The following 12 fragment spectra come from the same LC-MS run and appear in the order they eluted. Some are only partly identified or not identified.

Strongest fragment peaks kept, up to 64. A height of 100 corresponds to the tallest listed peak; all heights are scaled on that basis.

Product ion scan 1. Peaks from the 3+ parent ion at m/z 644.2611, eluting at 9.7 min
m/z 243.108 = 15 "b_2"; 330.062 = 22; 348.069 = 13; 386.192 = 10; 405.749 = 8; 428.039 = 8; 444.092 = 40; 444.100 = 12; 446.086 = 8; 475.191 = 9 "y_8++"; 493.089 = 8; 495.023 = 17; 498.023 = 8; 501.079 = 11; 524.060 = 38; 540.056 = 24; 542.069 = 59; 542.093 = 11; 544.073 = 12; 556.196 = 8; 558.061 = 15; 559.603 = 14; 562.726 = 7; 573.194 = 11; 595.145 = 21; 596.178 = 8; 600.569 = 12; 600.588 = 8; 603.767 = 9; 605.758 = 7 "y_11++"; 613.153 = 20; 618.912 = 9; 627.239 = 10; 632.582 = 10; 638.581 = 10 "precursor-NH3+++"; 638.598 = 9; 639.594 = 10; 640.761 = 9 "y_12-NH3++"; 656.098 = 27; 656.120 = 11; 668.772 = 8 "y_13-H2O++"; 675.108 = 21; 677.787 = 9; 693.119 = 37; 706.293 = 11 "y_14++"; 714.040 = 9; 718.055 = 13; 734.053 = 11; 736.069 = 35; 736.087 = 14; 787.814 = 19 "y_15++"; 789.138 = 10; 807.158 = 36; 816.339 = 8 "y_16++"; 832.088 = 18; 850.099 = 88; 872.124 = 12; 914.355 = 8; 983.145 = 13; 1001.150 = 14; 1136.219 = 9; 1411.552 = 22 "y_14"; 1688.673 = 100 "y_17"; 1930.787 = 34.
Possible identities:
1. NQGGYGGSSSSSSY(+79.97)GSGRR | highly likely, 85%

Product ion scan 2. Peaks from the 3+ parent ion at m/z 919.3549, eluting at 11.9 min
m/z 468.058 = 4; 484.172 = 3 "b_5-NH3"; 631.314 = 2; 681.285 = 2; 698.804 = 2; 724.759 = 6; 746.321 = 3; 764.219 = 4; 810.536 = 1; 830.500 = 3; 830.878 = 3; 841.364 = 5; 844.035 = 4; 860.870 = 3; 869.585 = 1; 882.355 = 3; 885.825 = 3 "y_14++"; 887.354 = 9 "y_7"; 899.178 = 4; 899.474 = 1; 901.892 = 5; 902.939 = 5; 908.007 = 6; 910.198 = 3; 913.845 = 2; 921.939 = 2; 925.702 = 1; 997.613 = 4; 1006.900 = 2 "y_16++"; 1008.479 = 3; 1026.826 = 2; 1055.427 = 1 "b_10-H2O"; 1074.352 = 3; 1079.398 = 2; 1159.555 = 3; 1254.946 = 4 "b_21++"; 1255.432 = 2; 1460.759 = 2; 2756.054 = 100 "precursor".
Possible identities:
1. AQDGENEKNSEKEQDS(+79.97)EVS(+79.97)EDTK | less likely, 20%
2. AQDGENEKNS(+79.97)EKEQDSEVS(+79.97)EDTK | less likely, 15%
3. AQDGENEKNS(+79.97)EKEQDS(+79.97)EVSEDTK | less likely, 15%

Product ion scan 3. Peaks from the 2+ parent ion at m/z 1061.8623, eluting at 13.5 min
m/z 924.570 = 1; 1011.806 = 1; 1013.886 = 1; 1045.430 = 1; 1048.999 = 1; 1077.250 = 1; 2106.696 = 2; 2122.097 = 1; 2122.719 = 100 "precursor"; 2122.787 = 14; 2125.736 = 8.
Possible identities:
1. FNHDGEEEEEDDDYGS(+79.97)R | less likely, 30%
2. FNHDGEEEEEDDDY(+79.97)GSR | less likely, 30%

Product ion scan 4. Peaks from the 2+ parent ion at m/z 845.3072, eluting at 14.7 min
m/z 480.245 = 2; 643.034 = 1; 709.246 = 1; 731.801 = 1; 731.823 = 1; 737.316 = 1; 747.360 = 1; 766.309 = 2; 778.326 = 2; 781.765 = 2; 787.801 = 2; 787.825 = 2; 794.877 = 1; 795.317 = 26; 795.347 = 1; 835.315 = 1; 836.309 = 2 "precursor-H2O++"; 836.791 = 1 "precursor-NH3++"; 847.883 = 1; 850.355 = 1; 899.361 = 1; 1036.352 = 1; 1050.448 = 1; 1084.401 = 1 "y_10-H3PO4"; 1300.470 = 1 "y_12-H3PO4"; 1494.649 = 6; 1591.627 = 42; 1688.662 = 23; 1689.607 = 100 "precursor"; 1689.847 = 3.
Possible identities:
1. KYESDEDS(+79.97)LGSS(+79.97)GR | less likely, 10%
2. KYESDEDS(+79.97)LGS(+79.97)SGR | less likely, 10%
3. KYES(+79.97)DEDSLGSS(+79.97)GR | less likely, 10%
4. KYES(+79.97)DEDS(+79.97)LGSSGR | less likely, 10%

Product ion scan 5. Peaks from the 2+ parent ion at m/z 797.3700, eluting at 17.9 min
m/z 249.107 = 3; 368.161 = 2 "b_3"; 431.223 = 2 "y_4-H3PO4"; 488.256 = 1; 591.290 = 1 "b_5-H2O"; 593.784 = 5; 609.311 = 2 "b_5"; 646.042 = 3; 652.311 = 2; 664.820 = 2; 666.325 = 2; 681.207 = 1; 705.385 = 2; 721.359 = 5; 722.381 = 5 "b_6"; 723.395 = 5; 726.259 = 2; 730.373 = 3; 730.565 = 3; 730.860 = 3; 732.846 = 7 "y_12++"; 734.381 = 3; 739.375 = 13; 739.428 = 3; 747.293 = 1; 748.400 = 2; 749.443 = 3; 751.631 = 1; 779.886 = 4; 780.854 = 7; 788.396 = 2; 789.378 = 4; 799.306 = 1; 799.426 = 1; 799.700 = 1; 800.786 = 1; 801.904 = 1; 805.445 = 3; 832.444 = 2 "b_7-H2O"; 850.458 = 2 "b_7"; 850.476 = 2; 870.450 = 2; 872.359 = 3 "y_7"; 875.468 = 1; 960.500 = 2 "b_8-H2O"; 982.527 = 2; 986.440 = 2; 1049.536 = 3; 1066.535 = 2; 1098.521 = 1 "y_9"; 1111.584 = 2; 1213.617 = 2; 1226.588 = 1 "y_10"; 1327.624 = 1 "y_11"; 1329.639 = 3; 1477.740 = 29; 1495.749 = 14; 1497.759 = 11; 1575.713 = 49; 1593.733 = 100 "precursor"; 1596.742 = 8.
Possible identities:
1. EHTQLLQQSS(+79.97)SQK | about even, 40%
2. EHTQLLQQS(+79.97)SSQK | less likely, 25%
3. EHTQLLQQSSS(+79.97)QK | less likely, 25%

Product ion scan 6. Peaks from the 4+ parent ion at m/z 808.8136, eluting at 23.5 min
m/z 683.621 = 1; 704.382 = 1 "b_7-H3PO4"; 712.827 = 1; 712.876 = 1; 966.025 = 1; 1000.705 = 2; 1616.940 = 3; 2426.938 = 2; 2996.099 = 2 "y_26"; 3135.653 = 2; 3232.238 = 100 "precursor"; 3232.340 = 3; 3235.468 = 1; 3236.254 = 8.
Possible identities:
1. HVTLPSS(+79.97)PRSNT(+79.97)PMGDKDDDDDDDADEK | less likely, 25%
2. HVTLPSS(+79.97)PRS(+79.97)NTPMGDKDDDDDDDADEK | less likely, 5%
3. HVT(+79.97)LPSSPRSNT(+79.97)PMGDKDDDDDDDADEK | less likely, 5%
4. HVTLPS(+79.97)SPRSNT(+79.97)PMGDKDDDDDDDADEK | less likely, 5%

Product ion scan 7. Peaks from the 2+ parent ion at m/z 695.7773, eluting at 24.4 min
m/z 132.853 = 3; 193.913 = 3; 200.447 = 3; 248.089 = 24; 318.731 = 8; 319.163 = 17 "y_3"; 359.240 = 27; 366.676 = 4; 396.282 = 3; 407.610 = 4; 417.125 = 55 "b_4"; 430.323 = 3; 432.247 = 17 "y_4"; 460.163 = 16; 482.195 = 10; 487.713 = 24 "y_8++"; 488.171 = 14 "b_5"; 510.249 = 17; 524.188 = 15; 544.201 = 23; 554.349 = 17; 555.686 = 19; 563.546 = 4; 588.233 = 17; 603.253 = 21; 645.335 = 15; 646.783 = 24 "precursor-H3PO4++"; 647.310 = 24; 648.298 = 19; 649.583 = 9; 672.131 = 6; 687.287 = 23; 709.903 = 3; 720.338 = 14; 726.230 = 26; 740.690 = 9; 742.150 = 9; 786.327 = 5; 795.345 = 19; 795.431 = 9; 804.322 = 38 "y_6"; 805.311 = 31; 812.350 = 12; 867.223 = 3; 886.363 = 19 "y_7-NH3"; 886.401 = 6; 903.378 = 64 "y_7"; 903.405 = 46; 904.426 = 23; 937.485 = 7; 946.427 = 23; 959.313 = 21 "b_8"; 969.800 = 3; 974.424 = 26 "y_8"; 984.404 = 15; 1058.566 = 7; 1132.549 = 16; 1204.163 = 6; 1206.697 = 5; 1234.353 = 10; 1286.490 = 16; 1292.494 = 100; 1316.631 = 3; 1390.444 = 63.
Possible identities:
1. DADDAVY(+79.97)ELDGK | highly likely, 90%

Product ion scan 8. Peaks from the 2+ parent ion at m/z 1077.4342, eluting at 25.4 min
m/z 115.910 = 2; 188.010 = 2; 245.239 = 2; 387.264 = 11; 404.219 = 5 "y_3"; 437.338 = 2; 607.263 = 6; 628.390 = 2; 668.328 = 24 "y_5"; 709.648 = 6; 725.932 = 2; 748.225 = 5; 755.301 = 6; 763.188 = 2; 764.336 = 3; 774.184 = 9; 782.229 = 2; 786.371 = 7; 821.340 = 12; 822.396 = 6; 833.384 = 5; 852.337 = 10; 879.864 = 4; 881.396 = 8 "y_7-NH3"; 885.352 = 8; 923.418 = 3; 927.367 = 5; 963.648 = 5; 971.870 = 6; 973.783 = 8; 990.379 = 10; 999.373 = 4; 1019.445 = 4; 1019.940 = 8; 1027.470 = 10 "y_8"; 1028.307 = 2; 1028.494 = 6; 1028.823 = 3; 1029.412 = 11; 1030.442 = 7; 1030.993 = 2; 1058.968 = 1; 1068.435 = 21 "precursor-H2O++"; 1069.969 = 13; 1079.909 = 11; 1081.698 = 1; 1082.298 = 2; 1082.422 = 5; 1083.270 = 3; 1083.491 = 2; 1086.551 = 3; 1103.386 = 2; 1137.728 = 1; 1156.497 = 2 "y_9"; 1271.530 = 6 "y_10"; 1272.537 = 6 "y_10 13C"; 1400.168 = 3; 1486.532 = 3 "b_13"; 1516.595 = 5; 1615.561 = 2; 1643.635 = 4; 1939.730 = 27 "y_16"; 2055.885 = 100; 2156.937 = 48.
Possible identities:
1. LTSIGS(+79.97)DEDEETETYQEK | more likely than not, 70%
2. LTS(+79.97)IGSDEDEETETYQEK | less likely, 20%

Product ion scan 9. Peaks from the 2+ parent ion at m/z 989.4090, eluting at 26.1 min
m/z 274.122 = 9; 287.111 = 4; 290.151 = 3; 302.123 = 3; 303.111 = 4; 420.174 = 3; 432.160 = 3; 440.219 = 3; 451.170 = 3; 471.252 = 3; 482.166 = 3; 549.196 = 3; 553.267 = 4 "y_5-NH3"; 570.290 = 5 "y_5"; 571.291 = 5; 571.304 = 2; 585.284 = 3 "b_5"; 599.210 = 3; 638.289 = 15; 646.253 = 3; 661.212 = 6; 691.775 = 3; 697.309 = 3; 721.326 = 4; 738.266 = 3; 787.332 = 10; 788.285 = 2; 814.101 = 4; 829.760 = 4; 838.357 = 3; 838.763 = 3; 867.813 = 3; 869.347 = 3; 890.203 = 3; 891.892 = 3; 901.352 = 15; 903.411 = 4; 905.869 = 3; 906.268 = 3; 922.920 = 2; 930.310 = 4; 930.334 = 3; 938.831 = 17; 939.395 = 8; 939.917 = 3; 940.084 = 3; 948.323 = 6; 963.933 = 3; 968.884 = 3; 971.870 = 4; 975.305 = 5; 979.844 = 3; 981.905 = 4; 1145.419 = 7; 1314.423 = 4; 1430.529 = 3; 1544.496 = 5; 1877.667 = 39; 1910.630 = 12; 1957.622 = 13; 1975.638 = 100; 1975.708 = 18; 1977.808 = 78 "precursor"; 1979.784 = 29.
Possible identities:
1. LQDLDTDYGS(+79.97)GYPNDPK | about even, 50%
2. LQDLDT(+79.97)DYGSGYPNDPK | less likely, 5%

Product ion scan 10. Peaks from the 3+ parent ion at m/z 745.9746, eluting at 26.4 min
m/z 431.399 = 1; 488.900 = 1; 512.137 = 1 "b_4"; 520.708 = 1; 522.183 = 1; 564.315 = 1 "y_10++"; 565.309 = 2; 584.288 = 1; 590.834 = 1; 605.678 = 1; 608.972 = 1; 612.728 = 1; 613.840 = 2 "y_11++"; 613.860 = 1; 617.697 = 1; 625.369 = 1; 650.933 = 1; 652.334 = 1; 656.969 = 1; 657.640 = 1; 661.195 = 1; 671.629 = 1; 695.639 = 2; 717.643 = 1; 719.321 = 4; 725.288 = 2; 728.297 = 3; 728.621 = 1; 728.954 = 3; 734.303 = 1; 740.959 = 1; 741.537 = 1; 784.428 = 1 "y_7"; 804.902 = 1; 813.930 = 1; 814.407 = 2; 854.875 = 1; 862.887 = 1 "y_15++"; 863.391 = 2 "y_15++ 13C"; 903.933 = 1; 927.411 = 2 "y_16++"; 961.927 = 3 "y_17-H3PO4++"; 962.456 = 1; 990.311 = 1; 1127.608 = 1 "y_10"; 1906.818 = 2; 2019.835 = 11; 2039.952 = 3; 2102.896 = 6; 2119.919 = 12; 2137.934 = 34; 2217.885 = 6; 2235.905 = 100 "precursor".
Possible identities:
1. SQS(+79.97)ES(+79.97)SDEVTELDLSHGKK | less likely, 30%
2. SQS(+79.97)ESS(+79.97)DEVTELDLSHGKK | less likely, 25%
3. S(+79.97)QSES(+79.97)SDEVTELDLSHGKK | less likely, 15%
4. S(+79.97)QSESS(+79.97)DEVTELDLSHGKK | less likely, 15%

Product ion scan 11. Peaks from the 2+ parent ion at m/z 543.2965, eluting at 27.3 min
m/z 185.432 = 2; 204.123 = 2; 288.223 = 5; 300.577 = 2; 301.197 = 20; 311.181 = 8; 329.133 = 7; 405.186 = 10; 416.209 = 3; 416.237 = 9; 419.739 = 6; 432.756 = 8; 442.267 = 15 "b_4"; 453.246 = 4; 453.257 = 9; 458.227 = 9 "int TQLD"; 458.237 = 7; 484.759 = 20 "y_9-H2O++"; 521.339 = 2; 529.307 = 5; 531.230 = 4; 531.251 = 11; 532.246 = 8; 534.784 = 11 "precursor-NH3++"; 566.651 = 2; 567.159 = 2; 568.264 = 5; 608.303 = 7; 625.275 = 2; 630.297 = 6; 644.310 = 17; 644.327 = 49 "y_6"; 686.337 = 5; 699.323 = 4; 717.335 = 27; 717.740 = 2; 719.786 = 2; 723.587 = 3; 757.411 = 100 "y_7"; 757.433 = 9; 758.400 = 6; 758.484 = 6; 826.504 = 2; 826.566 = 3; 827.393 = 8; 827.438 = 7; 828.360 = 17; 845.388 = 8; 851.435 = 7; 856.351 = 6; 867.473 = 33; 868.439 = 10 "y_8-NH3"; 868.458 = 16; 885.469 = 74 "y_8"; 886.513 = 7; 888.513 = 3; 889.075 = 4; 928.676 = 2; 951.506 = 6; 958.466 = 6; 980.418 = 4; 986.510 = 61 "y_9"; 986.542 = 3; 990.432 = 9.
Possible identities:
1. VTQLDLDGPK | almost certain, 99%

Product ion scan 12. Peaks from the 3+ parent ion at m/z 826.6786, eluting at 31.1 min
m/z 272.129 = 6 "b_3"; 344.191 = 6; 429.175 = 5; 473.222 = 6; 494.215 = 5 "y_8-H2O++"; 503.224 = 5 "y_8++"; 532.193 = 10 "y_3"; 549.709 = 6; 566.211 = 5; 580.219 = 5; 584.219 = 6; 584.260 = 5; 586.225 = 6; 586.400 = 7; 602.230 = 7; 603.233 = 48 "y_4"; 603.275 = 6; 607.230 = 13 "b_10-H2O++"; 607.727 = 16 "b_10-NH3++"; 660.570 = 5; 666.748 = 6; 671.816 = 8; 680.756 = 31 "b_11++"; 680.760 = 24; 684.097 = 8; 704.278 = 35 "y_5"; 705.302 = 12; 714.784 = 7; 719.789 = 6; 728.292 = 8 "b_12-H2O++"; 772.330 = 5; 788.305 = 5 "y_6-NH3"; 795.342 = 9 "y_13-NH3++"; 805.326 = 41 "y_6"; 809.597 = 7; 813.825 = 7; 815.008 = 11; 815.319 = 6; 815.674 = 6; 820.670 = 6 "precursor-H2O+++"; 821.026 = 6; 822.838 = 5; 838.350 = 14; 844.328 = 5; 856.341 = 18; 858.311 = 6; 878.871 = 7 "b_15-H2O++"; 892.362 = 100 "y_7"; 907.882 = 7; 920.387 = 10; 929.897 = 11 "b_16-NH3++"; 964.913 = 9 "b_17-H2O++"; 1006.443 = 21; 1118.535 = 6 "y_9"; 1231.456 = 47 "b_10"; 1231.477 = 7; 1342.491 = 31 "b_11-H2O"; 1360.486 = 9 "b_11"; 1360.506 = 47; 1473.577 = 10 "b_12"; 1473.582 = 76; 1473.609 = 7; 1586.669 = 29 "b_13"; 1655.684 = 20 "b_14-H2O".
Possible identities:
1. DGVNKDY(+79.97)EETELISTTANY(+79.97)R | highly likely, 90%

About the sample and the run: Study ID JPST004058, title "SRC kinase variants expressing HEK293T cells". In terms of species, the sample is from Homo sapiens. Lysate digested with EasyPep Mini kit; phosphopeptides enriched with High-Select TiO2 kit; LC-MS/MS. The sample: strain: HEK293T; material: cell lysate; extract: TiO2 phosphopeptide enrichment. Cleaved with trypsin.